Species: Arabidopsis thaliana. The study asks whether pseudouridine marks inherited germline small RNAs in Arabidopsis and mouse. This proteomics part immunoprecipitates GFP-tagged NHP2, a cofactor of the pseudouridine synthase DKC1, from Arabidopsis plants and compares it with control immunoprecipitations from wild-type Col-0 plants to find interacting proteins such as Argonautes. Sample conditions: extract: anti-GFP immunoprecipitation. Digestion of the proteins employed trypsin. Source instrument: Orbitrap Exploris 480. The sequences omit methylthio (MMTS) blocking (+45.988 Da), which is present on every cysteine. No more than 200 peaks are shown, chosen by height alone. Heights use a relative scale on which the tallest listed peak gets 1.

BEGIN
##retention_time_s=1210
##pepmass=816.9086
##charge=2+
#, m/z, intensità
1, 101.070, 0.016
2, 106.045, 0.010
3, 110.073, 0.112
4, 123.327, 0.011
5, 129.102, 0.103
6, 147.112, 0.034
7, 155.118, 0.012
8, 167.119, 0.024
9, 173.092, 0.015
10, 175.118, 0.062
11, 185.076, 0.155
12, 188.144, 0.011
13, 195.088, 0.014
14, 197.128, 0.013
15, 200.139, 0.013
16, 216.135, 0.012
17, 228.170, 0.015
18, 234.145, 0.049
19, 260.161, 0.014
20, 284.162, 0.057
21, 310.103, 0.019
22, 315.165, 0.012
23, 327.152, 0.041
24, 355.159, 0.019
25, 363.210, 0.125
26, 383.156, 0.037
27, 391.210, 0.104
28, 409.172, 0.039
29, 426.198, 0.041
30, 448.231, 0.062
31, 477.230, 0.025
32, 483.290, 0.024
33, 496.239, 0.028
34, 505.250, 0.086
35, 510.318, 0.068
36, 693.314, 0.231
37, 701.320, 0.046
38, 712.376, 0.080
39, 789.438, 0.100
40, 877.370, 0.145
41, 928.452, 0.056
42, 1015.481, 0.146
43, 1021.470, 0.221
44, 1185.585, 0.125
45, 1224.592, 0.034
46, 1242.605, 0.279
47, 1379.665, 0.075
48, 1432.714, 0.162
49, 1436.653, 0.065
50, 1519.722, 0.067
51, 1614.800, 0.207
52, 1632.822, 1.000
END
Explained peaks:
  1242.605 y12
  1015.481 y9
  1185.585 y11
  110.073 imm(H)
  391.210 b4
  505.250 b6
  712.376 y6
  1379.665 y13
  510.318 y4
  448.231 b5
  175.118 y1
  928.452 y8
  1224.592 y12-H2O
  197.128 b2
  315.165 int GGLS
ID: [Delta:H(2)C(2)]-IGGHGGLSTDSDVVHR, 0.75; else none of these, 0.25
Observed mass: 1631.803 Da